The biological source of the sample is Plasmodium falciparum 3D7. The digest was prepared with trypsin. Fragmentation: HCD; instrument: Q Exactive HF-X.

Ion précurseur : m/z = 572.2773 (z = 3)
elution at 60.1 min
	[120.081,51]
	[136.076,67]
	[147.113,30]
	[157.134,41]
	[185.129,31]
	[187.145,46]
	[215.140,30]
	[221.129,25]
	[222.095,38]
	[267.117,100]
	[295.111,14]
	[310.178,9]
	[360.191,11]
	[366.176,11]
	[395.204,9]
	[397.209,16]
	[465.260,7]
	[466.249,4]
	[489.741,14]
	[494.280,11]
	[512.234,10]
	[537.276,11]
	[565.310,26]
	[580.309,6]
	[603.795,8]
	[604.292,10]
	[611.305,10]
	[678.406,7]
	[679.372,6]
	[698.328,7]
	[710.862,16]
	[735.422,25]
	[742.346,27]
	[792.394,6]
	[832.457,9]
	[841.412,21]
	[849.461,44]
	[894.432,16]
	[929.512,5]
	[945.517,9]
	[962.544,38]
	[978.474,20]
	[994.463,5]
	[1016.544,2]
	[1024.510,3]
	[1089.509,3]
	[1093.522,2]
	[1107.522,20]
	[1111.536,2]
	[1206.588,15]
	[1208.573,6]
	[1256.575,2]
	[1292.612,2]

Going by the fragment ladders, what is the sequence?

From precursor m/z 572.2773 and charge 3+, the neutral mass comes to 1713.810 Da.

For the y series, read from the C-terminus and start from water plus a proton (19.018):
y1 147.113: +128.095 = K
y2 310.178: +163.065 = Y
y3 397.209: +87.031 = S
y4 512.234: +115.025 = D
y5 611.305: +99.071 = V
y6 742.346: +131.041 = M
y7 841.412: +99.066 = V
y8 978.474: +137.062 = H
y9 1107.522: +129.048 = E
y10 1206.588: +99.066 = V
MH+ - last y ion: 508.23 = residues not identified by this step

From these steps alone: <gap 508.23>VEHVMVDSYK.

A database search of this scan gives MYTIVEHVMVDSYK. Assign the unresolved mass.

MYTI weighs 508.236, for the gap of 508.23.
Calculated mass 1713.811 Da; observed 1713.810 Da.

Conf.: confident
Explained peaks:
ion	m/z
imm. Y	136.08
y1	147.11
internal-TI-28	187.15
internal-TI	215.14
a2	267.12
b2	295.11
y2	310.18
internal-VEH	366.18
y3	397.21
y8^2	489.74
y4	512.23
y10^2	603.80
y10^2+i	604.29
y5	611.31
y12^2	710.86
y6	742.35
y13^2	792.39
y7	841.41
y8	978.47
y9-18	1089.51
y9	1107.52
y10	1206.59